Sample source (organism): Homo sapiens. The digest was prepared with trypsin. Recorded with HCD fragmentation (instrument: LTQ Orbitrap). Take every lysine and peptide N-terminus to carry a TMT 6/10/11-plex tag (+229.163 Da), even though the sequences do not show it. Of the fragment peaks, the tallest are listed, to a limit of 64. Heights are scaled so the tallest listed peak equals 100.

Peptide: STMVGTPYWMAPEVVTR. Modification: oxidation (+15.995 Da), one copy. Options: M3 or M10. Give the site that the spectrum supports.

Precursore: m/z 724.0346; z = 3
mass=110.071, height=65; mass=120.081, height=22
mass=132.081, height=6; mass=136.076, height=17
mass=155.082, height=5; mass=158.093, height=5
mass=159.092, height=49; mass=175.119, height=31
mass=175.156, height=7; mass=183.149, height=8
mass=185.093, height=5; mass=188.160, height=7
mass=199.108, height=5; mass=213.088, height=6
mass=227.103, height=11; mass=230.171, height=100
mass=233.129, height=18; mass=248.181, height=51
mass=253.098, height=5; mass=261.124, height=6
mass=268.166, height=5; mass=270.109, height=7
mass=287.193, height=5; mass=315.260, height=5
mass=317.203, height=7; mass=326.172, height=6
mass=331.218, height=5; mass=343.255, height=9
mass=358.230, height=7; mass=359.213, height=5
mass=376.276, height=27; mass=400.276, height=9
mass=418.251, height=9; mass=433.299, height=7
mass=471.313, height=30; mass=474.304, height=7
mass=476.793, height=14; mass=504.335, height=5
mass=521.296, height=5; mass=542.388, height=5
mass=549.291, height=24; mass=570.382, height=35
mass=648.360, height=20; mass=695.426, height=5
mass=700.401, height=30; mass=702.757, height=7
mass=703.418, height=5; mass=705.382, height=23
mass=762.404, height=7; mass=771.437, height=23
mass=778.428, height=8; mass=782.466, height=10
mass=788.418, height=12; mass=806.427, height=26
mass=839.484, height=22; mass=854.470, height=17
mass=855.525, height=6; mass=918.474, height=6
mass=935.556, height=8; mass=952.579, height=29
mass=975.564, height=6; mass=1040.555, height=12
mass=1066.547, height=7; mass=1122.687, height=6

M10 is the site: STMVGTPYWM[Oxidation]APEVVTR. M10, not M3, is consistent with b3 at 549.291, b5 at 705.382 and b6 at 806.427.

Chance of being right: 99%
Explained peaks:
136.076,Imm-Y
158.093,y1-NH3
159.092,Imm-W
175.119,y1
230.171,whole tag
317.203,b1
326.172,int. PEV
418.251,b2
474.304,y4
521.296,a3
549.291,b3
648.360,b4
700.401,y6
705.382,b5
771.437,y7
788.418,b6-H2O
806.427,b6
854.470,y8-CH4SO
918.474,y8
1040.555,y9-CH4SO
1066.547,b8